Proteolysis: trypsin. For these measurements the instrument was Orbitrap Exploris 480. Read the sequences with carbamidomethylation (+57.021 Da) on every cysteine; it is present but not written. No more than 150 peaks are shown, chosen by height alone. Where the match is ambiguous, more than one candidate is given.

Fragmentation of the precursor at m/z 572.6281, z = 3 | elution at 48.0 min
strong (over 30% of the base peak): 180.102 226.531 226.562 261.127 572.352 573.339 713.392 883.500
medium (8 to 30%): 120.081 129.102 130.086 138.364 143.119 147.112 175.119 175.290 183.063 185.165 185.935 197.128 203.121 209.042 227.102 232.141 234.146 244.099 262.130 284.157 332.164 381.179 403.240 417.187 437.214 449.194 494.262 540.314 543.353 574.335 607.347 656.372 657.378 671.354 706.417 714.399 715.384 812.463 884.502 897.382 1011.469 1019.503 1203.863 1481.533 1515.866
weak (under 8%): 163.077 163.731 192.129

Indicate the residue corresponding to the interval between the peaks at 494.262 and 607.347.
The gap is 113.085, which matches leucine or isoleucine (L/I), residue mass 113.084.

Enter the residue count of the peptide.
Residue count: 15.

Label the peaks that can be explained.
147.112 → y1 +K
234.146 → y2 +S
381.179 → y3 +M(ox)
494.262 → y4 +L
607.347 → y5 +I
706.417 → y6 +V
437.214 → b4
897.382 → b8
449.194 → b8^2
129.102 → y1-18
130.086 → y1-17
543.353 → y5-64
143.119 → a2

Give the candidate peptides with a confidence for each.
1) AVHEPM(ox)TDLVILM(ox)SK	99%
Looks chimeric with: LM(ox)AVGPVVEGR, 2+, precursor 572.31. Ions: y1 175.119, y2 232.141, b2 261.127, b3 332.164, y6 656.372, y7 713.392, y8 812.463, y9 883.500